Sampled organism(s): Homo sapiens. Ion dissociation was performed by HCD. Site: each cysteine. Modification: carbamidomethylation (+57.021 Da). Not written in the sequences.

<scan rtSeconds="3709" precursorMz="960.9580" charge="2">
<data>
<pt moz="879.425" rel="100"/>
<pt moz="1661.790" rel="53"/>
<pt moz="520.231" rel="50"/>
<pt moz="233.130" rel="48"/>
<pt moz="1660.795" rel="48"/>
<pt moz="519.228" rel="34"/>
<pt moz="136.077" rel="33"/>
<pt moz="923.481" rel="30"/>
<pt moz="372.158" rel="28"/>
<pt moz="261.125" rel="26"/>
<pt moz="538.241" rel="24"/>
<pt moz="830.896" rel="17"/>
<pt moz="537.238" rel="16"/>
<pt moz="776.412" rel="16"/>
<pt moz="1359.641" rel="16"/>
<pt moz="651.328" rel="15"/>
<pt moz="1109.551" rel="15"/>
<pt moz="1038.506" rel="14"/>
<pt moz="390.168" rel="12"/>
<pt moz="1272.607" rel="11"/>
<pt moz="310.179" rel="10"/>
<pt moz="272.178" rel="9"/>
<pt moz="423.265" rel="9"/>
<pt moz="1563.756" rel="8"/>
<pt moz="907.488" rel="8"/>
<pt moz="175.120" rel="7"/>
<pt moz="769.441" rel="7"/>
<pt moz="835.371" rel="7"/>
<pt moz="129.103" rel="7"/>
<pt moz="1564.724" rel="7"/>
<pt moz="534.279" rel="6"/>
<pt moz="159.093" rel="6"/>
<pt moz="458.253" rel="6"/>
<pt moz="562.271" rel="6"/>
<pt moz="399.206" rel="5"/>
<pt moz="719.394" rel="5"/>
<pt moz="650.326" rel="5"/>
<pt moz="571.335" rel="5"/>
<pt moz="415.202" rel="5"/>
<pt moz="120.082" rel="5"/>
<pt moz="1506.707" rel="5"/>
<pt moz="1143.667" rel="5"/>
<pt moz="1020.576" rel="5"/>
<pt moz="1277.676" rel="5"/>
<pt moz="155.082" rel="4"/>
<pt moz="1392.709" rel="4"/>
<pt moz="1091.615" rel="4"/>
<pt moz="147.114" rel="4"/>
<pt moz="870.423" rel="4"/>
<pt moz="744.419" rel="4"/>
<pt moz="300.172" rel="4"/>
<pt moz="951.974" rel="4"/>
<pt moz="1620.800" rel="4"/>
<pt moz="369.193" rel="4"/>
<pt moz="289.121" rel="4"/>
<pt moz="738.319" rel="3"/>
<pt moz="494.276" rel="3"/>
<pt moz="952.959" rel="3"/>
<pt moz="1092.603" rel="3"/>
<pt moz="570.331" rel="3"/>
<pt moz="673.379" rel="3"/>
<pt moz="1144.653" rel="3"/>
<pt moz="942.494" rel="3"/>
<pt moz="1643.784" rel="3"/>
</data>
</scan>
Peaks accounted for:
mz,ion
175.120,y1
494.276,y4
719.394,y6
776.412,y7
923.481,y8
1038.506,y9
1109.551,y10
1272.607,y11
1359.641,y12
1506.707,y13
1563.756,y14
1660.795,y15
830.896,y15 2+
879.425,y16 2+
261.125,b2
415.202,b4
562.271,b5
1643.784,y15-NH3
870.423,y16-H2O 2+
233.130,a2
534.279,a5
155.082,int. PG
399.206,int. PPGF
120.082,immonium F
136.077,immonium Y
1661.790,y15 isotope
Match: YPPGFSYADFGPQFTAR - almost certain
PTMs: none | Formula: C92H121N21O25 | Mass error: +8.9 ppm | Cleavages seen: 13 of 16